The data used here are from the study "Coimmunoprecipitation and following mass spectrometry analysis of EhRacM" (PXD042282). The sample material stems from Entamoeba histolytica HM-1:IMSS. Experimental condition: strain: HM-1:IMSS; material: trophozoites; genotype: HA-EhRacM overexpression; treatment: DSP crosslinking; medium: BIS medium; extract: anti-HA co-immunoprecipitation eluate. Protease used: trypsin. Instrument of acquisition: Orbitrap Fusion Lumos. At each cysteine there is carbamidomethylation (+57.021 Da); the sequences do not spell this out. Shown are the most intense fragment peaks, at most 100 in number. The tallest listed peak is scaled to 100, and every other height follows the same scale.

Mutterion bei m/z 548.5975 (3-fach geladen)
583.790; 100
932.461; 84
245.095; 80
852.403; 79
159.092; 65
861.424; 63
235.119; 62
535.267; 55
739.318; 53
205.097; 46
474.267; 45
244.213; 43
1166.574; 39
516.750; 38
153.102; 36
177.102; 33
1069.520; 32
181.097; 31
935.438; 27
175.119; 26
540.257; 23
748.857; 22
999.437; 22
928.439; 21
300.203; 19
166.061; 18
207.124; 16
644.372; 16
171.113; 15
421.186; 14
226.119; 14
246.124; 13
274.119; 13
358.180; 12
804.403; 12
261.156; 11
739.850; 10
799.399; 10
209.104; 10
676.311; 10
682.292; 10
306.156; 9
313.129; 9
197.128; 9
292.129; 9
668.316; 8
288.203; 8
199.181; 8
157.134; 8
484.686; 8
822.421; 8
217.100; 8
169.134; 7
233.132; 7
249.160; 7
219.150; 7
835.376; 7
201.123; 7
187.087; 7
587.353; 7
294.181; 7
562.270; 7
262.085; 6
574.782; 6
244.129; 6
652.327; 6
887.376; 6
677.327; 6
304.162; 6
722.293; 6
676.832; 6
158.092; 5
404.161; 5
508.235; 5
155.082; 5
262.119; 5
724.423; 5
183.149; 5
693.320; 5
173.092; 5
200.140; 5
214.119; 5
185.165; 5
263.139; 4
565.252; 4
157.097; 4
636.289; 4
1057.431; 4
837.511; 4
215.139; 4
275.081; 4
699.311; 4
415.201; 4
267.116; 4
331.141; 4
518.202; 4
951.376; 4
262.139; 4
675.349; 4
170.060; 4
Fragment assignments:
  175.119 y1 +R
  304.162 y2 +E
  474.267 y4 +GL
  587.353 y5 +I
  294.181 y5++
  644.372 y6 +G
  804.403 y7 +C
  861.424 y8 +G
  932.461 y9 +A
  1069.520 y10 +H
  535.267 y10++
  1166.574 y11 +P
  583.790 y11++
  676.832 y12++ +W
  748.857 y14++ +GS
  205.097 b2 +FG
  292.129 b3 +S
  1057.431 b10
  158.092 y1-NH3
  574.782 y11-H2O++
  668.316 y12-NH3++
  739.850 y14-H2O++
  187.087 b2-H2O
  274.119 b3-H2O
  177.102 a2
  171.113 int. GI
  207.124 int. PH-CO
  209.104 int. HA
  235.119 int. PH
  275.081 int. GCG
  306.156 int. PHA
  313.129 int. GSW-H2O
  331.141 int. GSW
  159.092 imm W
Proposed peptide: FGSWPHAGCGIGLER
Assignment confidence: 99%
Elemental formula: C73H106N22O20S | Theoretical neutral mass: 1642.7674 Da | Precursor mass error: +2.0 ppm | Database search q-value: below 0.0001 | Neutral mass: 1642.771 Da